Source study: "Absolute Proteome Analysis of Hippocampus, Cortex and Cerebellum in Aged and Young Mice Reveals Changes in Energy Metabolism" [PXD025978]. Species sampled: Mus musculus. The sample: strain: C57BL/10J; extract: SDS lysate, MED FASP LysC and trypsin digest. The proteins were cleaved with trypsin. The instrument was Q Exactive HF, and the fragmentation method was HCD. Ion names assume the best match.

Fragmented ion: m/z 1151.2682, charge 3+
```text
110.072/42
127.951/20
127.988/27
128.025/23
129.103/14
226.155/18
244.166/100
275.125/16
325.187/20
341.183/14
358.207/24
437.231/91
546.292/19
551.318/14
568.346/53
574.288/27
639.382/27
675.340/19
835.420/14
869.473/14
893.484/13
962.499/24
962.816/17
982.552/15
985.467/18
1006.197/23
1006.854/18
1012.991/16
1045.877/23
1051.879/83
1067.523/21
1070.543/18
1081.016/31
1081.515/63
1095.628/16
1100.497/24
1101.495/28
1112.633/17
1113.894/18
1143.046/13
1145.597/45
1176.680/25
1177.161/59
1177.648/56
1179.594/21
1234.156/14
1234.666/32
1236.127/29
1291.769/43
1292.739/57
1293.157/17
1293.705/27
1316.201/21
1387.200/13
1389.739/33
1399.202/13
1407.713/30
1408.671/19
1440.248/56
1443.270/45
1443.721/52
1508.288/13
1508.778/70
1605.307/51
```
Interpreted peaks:
* 110.07 = immonium H
* 129.10 = y(1)-H2O
* 226.16 = y(2)-H2O
* 244.17 = y(2)
* 325.19 = internal PLN
* 341.18 = y(3)-NH3
* 358.21 = y(3)
* 437.23 = b(3)
* 546.29 = a(4)
* 551.32 = y(5)-NH3
* 568.35 = y(5)
* 574.29 = b(4)
* 639.38 = y(6)
* 675.34 = b(5)
* 869.47 = y(8)
* 982.55 = y(9)
* 985.47 = b(7)
* 1081.02 = b(17)^2
* 1081.52 = b(17)^2 iso1
* 1095.63 = y(10)
* 1100.50 = b(8)
* 1101.50 = b(8) iso1
* 1145.60 = p-NH3^3
* 1176.68 = y(11)-H2O
* 1234.16 = y(22)^2
* 1234.67 = y(22)^2 iso1
* 1291.77 = y(12)
* 1508.29 = y(26)^2
Putative IDs:
  IWHHTFYN(+0.98)ELRVAPEEHPVLLTEAPLNPK, very likely
Molecular formula: C161H239N41O44 | Theoretical neutral mass: 3450.7725 Da | Mass error: +3.0 ppm | Explained intensity: 45% | Bonds covered: 13 of 28 | Precursor neutral mass: 3450.783 Da | Order taken from the database: I1-H3, F6-Y7, E9-H17, P18-V19, T22-E23, P25-L26, P28-K29